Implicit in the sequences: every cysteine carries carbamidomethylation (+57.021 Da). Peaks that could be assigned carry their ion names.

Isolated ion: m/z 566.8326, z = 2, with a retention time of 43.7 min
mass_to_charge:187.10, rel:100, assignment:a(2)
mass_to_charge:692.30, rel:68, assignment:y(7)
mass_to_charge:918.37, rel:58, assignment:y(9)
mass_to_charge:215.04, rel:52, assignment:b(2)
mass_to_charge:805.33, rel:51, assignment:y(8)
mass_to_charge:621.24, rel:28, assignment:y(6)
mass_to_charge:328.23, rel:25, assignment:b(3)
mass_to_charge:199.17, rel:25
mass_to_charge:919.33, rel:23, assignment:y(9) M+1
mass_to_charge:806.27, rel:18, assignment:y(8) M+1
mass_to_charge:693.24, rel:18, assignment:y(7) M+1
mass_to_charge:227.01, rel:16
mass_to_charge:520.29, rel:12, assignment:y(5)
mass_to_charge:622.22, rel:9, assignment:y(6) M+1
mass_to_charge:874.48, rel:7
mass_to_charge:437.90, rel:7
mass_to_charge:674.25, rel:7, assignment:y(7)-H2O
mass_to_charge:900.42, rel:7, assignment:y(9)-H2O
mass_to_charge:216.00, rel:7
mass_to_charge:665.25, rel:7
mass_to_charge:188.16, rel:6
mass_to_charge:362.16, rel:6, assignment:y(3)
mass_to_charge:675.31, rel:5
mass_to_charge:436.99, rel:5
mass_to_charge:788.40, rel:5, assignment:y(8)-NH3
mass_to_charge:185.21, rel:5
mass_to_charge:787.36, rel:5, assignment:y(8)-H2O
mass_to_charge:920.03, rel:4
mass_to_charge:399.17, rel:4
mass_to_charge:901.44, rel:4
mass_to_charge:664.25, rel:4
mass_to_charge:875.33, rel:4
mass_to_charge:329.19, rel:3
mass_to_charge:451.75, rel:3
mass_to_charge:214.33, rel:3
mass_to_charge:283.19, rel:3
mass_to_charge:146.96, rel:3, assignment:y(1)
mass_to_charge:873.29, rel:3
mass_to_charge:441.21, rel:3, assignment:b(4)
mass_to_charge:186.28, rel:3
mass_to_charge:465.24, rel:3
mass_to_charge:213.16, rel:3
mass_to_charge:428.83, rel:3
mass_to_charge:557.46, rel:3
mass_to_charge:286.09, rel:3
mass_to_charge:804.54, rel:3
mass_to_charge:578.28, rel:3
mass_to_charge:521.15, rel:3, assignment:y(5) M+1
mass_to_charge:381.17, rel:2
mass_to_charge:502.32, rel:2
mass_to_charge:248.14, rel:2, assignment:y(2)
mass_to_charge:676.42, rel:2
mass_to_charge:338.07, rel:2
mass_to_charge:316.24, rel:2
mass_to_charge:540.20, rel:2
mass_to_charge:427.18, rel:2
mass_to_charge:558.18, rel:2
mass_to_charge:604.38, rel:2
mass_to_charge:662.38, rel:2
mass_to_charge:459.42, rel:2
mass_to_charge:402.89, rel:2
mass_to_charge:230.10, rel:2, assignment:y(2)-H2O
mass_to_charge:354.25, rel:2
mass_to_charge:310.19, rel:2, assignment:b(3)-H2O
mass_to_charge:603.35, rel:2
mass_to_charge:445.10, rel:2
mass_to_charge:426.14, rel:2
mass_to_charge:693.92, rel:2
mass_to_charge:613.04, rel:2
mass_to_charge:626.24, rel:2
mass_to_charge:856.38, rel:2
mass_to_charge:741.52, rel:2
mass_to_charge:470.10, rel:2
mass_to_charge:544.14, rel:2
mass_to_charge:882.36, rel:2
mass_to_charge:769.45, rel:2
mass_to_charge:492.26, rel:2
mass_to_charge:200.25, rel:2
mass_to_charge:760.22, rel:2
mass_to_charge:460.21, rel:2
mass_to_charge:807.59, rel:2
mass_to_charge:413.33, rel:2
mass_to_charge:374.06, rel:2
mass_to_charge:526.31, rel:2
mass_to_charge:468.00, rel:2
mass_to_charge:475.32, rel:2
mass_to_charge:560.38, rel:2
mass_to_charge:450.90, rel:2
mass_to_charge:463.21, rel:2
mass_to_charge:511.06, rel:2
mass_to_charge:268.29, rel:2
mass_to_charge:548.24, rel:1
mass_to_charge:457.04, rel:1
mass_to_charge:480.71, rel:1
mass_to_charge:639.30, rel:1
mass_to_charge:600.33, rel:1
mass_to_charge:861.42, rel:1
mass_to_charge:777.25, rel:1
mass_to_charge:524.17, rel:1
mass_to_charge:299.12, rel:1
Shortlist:
* TIIIATGTNTK 99%
Modifications: none
Formula: C49H89N13O17
Theoretical neutral mass: 1131.6499 Da
Precursor error: +0.6 ppm
Bond coverage: 8 of 10
Protein's organism: Filifactor alocis
Precursor neutral mass: 1131.651 Da

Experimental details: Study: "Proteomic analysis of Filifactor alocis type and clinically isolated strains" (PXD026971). This sample is of Filifactor alocis origin. The sample: material: cells; medium: fastidious anaerobe agar; time: 3 days; extract: tryptic digest (PreOmics iST). Proteins were digested with trypsin. Acquisition details: instrument Orbitrap Fusion, fragmentation HCD. Fragment m/z values are accurate only to about 0.5.